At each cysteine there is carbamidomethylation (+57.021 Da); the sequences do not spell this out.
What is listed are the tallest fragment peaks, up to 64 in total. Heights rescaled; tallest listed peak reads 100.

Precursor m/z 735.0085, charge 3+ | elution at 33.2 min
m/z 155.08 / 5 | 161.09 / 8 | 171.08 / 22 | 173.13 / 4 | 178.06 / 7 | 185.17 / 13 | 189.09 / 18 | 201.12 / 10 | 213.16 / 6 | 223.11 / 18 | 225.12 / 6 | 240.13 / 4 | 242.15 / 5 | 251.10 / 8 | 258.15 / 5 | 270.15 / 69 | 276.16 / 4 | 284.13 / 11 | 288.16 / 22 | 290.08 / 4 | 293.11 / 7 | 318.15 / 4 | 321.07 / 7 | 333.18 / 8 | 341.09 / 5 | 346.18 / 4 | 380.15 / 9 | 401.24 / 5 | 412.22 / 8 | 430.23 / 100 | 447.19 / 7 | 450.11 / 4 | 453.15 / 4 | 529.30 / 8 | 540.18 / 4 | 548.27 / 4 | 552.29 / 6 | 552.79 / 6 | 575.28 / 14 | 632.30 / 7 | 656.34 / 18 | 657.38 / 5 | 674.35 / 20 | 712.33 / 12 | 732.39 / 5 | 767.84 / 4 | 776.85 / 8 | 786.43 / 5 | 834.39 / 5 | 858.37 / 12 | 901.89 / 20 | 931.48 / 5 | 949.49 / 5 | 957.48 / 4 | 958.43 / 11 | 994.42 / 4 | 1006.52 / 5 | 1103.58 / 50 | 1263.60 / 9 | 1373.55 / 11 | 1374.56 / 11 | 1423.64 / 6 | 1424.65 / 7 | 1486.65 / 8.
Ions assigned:
  276.16 y2 +EK
  333.18 y3 +G
  430.23 y4 +P
  529.30 y5 +V
  657.38 y6 +K
  786.43 y7 +E
  949.49 y8 +Y
  1006.52 y9 +G
  1103.58 y10 +P
  552.29 y10^2
  1263.60 y11 +C
  632.30 y11^2
  1423.64 y12 +C
  712.33 y12^2
  776.85 y13^2 +E
  858.37 y14^2 +Y
  901.89 y15^2 +S
  958.43 y16^2 +I
  189.09 b2 +ST
  288.16 b3 +V
  401.24 b4 +I
  258.15 y2-H2O
  412.22 y4-H2O
  931.48 y8-H2O
  767.84 y13-H2O^2
  171.08 b2-H2O
  270.15 b3-H2O
  161.09 a2
  155.08 int. PG
  173.13 int. TV-CO
  185.17 int. VI-CO
  201.12 int. TV
  213.16 int. VI
  223.11 int. SY-CO
  251.10 int. SY
  284.13 int. PGE
  290.08 int. EC
  293.11 int. YE
  318.15 int. PGY
  321.07 int. CC
  380.15 int. SYE
  447.19 int. PGYE
  450.11 int. ECC
  453.15 int. YEC
  540.18 int. SYEC
  575.28 int. PGYEK
  674.35 int. PGYEKV
  552.79 y10^2 isotope
  1424.65 y12 isotope
Hits: {"STVISYECCPGYEKVPGEK": "99%"}
Modifications: only the fixed ones | Monoisotopic mass: 2201.9973 Da | Precursor mass error: +2.9 ppm | Bond coverage: 16 of 18 | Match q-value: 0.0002

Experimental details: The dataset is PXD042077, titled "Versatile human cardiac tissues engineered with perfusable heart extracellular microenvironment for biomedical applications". This sample is of Sus scrofa domesticus origin. Sample conditions: material: decellularized heart extracellular matrix hydrogel. The protease here was trypsin. Mass spectrometer: Q Exactive HF. Fragmentation method: HCD.